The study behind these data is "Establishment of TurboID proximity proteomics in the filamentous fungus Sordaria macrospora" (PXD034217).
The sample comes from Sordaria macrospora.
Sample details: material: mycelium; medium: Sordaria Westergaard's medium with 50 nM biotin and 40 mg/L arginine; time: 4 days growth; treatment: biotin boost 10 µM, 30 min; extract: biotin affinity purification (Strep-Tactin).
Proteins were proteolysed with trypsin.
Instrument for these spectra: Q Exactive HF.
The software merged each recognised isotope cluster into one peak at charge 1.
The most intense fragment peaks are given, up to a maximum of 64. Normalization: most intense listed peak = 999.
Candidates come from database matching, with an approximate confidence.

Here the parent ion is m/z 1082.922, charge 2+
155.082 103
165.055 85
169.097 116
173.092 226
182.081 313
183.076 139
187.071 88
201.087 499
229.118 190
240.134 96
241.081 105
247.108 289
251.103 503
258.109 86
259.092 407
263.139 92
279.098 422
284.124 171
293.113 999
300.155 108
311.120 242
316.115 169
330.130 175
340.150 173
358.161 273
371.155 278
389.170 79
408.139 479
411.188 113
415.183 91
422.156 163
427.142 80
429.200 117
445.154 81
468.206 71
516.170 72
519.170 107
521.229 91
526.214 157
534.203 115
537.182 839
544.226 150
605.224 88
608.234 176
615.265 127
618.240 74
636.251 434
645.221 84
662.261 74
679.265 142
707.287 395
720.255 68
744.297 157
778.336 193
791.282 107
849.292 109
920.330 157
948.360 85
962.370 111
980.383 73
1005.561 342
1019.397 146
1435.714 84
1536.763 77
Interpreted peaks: y1+ (182.081); y2+ (311.120); b2+ (279.098); b3+ (408.139); b4+ (537.182); b5+ (636.251); b6+ (707.287); b9+ (980.383); y2-H2O+ (293.113); b4-H2O+ (519.170); b5-H2O+ (618.240); b9-H2O+ (962.370); a2+ (251.103); int(EA-CO) (173.092); int(EA-H2O) (183.076); int(AD) (187.071); int(EA) (201.087); int(EV) (229.118); int(EE-H2O) (241.081); int(AAD) (258.109); int(EE) (259.092); int(EVA) (300.155); int(EGE) (316.115); int(EAE) (330.130); int(EEV-H2O) (340.150); int(EEV) (358.161); int(GEEV) (415.183); int(YEE) (422.156); int(EEVA) (429.200); int(EGEE) (445.154)
Putative IDs:
* DYEEVAADSMEGEEVEAEY (prob. 99%)
Modified residues: none
Calculated monoisotopic mass: 2163.8314 Da
Matched intensity: 65%
Backbone bonds with an ion: 8 of 18
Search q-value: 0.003
From protein: Tubulin alpha chain (SMACR_08161, A0A8S8ZBB6)
Position in protein: 340-358
Species: Sordaria macrospora
Neutral mass: 2163.829 Da